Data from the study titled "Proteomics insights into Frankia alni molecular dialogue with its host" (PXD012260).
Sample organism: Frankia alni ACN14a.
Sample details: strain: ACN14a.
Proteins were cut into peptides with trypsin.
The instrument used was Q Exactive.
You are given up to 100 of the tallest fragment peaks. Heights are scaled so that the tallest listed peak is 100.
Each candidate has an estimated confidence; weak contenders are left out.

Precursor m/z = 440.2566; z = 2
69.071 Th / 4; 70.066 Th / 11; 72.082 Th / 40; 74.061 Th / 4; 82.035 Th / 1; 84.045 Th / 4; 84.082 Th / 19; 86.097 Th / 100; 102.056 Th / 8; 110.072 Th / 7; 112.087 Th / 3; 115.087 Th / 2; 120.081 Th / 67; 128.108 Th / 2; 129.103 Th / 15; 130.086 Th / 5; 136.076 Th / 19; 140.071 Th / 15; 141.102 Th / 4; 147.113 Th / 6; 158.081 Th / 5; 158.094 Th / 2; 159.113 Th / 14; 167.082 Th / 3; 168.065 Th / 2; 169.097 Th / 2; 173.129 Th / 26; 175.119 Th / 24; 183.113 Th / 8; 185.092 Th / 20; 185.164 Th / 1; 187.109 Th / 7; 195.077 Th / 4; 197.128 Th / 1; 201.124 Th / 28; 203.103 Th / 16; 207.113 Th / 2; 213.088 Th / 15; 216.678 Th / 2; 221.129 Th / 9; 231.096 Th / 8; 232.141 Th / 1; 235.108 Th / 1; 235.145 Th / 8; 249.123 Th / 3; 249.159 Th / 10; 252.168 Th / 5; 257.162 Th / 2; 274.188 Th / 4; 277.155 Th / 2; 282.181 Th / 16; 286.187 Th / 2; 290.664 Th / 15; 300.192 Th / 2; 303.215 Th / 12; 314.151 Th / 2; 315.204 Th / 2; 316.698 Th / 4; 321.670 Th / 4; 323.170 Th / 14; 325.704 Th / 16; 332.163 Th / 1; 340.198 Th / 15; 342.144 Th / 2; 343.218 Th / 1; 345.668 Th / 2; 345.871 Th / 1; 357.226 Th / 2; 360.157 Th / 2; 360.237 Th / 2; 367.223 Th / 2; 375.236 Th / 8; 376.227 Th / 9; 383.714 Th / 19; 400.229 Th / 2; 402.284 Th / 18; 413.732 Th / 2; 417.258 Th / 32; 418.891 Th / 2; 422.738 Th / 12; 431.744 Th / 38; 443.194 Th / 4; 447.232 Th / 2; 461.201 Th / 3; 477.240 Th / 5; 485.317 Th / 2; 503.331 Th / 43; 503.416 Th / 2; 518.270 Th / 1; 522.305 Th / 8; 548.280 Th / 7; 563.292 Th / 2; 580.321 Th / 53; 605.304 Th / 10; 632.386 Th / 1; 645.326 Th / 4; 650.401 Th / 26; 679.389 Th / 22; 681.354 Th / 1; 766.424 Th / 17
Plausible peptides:
1) ISVYGGKR	0.99
Elemental formula: C39H66N12O11; Intensity explained: 52%; Backbone bonds with an ion: 7 of 7; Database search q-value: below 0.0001; Taxon: Frankia alni
Peak identities:
72.082 immonium V
84.082 immonium K-NH3
86.097 immonium L/I
112.087 immonium R-NH3
136.076 immonium Y
158.094 y1-NH3
159.113 int(SV-CO)
169.097 int(SV-H2O)
173.129 a2
175.119 y1
183.113 b2-H2O
187.109 int(SV)
201.124 b2
282.181 b3-H2O
286.187 y2-NH3
290.664 y5^2+
300.192 b3
303.215 y2
340.198 y6^2+
360.237 y3
383.714 y7^2+
400.229 y4-NH3
417.258 y4
431.744 precursor-NH3^2+
563.292 y5-NH3
580.321 y5
679.389 y6
766.424 y7